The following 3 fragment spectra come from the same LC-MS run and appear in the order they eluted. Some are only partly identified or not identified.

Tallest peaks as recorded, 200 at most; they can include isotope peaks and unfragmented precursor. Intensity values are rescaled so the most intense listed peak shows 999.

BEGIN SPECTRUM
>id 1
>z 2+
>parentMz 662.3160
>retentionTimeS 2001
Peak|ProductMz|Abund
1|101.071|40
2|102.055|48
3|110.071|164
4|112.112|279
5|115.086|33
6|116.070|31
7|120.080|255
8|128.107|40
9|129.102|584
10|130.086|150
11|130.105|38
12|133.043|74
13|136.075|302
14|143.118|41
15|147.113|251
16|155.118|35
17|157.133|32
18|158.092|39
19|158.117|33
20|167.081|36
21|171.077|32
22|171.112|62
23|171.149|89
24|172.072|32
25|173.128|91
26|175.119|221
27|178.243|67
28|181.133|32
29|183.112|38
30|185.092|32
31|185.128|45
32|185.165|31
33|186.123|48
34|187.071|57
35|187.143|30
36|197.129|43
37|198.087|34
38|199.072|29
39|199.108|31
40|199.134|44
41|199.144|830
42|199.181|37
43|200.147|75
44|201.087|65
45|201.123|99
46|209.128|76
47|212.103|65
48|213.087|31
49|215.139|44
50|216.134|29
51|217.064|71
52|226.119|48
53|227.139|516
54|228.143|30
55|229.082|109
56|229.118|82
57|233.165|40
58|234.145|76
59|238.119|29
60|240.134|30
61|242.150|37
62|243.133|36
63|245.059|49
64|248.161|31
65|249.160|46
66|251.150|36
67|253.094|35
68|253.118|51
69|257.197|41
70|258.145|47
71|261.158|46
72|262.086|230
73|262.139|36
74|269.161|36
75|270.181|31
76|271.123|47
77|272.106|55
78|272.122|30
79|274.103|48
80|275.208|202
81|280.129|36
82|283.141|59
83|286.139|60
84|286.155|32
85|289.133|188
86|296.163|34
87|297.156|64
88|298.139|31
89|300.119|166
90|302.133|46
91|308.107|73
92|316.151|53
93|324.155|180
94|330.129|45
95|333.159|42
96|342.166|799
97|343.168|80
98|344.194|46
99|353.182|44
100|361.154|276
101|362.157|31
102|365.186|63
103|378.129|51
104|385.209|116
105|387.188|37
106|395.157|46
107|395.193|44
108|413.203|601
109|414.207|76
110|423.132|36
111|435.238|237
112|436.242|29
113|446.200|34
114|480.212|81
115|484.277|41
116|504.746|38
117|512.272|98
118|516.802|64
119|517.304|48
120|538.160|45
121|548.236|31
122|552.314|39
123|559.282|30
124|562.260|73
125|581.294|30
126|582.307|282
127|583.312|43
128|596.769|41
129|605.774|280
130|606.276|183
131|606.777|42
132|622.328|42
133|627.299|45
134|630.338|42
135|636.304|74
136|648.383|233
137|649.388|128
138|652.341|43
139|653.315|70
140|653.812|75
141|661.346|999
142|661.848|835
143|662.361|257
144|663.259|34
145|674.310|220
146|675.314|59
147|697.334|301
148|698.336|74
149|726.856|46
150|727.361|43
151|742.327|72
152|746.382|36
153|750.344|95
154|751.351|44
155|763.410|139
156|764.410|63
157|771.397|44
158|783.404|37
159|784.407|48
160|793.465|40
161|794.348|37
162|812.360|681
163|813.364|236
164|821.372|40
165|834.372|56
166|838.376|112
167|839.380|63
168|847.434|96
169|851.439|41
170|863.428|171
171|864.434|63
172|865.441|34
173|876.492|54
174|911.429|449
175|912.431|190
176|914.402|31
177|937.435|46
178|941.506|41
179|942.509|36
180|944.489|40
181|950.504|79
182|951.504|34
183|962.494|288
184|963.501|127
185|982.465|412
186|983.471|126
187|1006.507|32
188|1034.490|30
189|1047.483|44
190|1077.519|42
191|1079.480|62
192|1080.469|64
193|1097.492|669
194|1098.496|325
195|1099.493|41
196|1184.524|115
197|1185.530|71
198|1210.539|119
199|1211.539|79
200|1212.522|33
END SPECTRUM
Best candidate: no confident match

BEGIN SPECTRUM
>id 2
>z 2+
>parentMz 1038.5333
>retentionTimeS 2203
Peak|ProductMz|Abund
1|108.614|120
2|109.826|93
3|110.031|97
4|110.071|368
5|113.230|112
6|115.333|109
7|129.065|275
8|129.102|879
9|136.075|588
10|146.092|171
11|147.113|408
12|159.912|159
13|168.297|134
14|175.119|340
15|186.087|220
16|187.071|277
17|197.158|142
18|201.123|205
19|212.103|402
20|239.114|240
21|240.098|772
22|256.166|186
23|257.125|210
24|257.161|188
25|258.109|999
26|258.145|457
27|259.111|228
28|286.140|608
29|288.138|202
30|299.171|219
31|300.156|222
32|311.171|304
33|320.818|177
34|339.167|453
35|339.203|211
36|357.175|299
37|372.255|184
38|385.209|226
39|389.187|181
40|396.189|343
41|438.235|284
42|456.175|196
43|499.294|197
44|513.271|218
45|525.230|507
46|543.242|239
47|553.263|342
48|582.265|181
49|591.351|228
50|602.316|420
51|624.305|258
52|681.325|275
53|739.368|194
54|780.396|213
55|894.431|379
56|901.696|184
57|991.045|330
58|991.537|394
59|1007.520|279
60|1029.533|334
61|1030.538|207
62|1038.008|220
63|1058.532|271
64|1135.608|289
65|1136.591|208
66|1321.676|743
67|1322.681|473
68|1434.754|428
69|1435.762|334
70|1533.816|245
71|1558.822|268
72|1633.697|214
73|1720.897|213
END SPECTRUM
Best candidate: Q[Deamidated]QVGEVLGEKINVQDYQK
Probability correct: 75%
Also possible: QQ[Deamidated]VGEVLGEKINVQDYQK - 15%
Localization is not certain.
Fragment ions under the best match:
b2	258.109
y1-H2O	129.102
b2-H2O	240.098
y11	1321.676
internal-VGE	286.140
immonium Y	136.075
b5-H2O	525.230
y11 M+1	1322.681
y2-NH3	258.145
b3-H2O	339.167
y12	1434.754
y1	147.113
y7	894.431
b4-H2O	396.189
y4	553.263
prec-H2O++	1029.533
y12 M+1	1435.762
b3	357.175
y9	1135.608
y3	438.235
y8	1007.520
internal-GE	187.071
y5	681.325
b6-H2O	624.305
y13	1533.816
b5	543.242
b2 M+1	259.111
internal-VGEV	385.209
internal-LGE	300.156
y6	780.396
y2-H2O	257.161

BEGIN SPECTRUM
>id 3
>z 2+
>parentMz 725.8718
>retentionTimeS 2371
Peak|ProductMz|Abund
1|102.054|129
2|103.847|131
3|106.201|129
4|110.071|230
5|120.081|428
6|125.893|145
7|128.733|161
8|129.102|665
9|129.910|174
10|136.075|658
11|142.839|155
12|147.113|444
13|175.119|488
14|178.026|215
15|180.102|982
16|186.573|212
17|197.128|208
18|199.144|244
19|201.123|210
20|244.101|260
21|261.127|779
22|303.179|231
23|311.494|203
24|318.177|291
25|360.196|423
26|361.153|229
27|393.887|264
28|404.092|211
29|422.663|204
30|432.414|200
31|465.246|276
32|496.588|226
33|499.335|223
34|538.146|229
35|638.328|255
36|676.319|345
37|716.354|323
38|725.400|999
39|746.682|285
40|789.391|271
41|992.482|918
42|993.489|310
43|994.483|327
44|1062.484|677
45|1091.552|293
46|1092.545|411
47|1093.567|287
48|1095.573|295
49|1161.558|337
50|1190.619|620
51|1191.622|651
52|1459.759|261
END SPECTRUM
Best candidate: IM[Oxidation]VVGFE[Methyl]ENVQR
Probability correct: 20%
Also possible: IM[Oxidation]VVGFEE[Methyl]NVQR - 15%; other - 65%
Localization is not certain.
Fragment ions under the best match:
y8	992.482
b2	261.127
y10 M+1	1191.622
y10	1190.619
y1	175.119
immonium F	120.081
b3	360.196
y8 M+1	993.489
y9	1091.552
y2	303.179
b2-CH4SO	197.128
immonium E	102.054

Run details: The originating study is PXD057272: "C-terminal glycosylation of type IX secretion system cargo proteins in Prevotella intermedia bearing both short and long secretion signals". This sample is of Prevotella intermedia ATCC 25611 = DSM 20706 origin. Recorded for this sample: strain: ATCC 25611; medium: brain-heart infusion and tryptic soy broth with hemin, vitamin K and cysteine; time: 24 h growth. The protease used was trypsin. These spectra were measured on Orbitrap Fusion Lumos.